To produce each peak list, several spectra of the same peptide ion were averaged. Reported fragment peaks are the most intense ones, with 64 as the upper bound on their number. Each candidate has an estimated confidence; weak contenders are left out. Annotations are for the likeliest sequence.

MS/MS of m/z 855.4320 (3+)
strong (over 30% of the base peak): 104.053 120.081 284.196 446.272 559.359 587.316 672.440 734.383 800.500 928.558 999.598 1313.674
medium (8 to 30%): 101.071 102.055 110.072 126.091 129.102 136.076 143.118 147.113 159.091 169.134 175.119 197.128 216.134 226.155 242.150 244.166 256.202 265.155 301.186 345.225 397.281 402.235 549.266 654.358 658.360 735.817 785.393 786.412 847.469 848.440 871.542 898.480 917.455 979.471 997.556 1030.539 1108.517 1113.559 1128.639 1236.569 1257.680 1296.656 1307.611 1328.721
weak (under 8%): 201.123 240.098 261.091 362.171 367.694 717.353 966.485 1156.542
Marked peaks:
mz,ion
175.119,y1+
345.225,y3+
446.272,y4+
559.359,y5+
672.440,y6+
800.500,y7+
871.542,y8+
928.558,y9+
999.598,y10+
1128.639,y11+
1257.680,y12+
1328.721,y13+
216.134,b2+
549.266,b5+
979.471,b8+
1108.517,b9+
1236.569,b10+
1307.611,b11+
242.150,internal QL
261.091,internal ME
101.071,Imm-Q
102.055,Imm-E
104.053,Imm-M
120.081,Imm-F
159.091,Imm-W
Putative peptide: SKFDAWLMEQAEEAGAQLITGIR
Confidence: very high, 99%
Chemical formula: C113H178N30O36S
Calculated monoisotopic mass: 2563.2741 Da
From protein: Protein FixC (fixC, P68644)
Position in protein: 108-130
Protein's organism: Escherichia coli
Order not shown by the fragments: S1-K2, F3-A5, W6-M8, G21-I22

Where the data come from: Origin (species): Escherichia coli. Fragmented using HCD.